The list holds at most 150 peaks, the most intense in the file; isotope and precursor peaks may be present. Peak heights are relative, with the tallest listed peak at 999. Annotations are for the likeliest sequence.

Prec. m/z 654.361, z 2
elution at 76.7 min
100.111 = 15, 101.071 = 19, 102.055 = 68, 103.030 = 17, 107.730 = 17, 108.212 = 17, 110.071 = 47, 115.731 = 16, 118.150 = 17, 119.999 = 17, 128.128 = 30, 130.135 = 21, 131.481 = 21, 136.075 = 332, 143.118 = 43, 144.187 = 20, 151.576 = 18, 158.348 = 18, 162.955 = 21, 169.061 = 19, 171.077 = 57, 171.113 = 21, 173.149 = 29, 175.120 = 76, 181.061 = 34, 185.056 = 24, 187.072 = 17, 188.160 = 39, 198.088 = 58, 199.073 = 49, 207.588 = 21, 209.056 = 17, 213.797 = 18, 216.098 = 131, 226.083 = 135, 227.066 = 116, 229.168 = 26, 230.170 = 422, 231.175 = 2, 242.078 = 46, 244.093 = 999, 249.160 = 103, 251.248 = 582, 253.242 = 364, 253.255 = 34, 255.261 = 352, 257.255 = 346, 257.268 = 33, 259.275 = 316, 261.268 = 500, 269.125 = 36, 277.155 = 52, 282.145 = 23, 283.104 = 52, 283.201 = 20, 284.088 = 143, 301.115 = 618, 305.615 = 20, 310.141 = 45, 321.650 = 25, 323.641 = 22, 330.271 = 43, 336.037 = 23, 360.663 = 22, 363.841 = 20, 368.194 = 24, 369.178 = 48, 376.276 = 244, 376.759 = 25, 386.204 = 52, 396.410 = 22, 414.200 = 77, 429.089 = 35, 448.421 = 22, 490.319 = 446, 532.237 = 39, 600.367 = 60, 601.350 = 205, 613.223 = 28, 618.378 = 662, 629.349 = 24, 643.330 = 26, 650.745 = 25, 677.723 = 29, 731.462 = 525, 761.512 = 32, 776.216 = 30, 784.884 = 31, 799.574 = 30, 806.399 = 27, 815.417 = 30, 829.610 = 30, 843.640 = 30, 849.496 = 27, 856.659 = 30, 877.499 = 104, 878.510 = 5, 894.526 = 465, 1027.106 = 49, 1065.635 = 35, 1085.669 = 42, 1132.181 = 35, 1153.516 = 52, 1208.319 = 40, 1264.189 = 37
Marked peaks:
| m/z | ion |
|---|---|
| 376.276 | y1 +K[TMT6plex] |
| 490.319 | y2 +N |
| 618.378 | y3 +Q |
| 731.462 | y4 +I |
| 894.526 | y5 +Y |
| 244.093 | b2 +NE |
| 301.115 | b3 +G |
| 414.200 | b4 +I |
| 600.367 | y3-H2O |
| 601.350 | y3-NH3 |
| 877.499 | y5-NH3 |
| 226.083 | b2-H2O |
| 227.066 | b2-NH3 |
| 283.104 | b3-H2O |
| 284.088 | b3-NH3 |
| 216.098 | a2 |
| 386.204 | a4 |
| 143.118 | internal-GI-CO |
| 169.061 | internal-EG-H2O |
| 171.113 | internal-GI |
| 187.072 | internal-EG |
| 249.160 | internal-IY-CO |
| 277.155 | internal-IY |
| 101.071 | Imm-Q |
| 102.055 | Imm-E |
| 136.075 | Imm-Y |
| 230.170 | intact tag |
| 128.128 | reporter ion |
| 130.135 | reporter ion |
| 231.175 | intact tag 13C |
| 878.510 | y5-NH3 13C |
Top candidate: NEGIYIQNK[TMT6plex]
Confidence: 99%
PTMs: a TMT 6/10/11-plex tag on K9
Calculated mass: 1306.7084 Da
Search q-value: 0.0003
Precursor neutral mass: 1306.707 Da

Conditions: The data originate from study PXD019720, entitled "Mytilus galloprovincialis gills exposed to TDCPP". The sample was prepared from Mytilus galloprovincialis. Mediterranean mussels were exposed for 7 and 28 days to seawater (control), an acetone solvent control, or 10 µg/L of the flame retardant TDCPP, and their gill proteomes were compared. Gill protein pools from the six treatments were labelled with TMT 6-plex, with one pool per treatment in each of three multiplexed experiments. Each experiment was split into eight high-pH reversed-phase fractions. The sample: run type: fraction series; material: gills; mixed conditions: control, solvent control (acetone) and TDCPP 10 µg/L at 7 and 28 days; extract: high pH reversed-phase peptide fraction; fraction: fraction 2. Protein digestion was performed with trypsin. Measurements were performed with LTQ Orbitrap Elite as the instrument.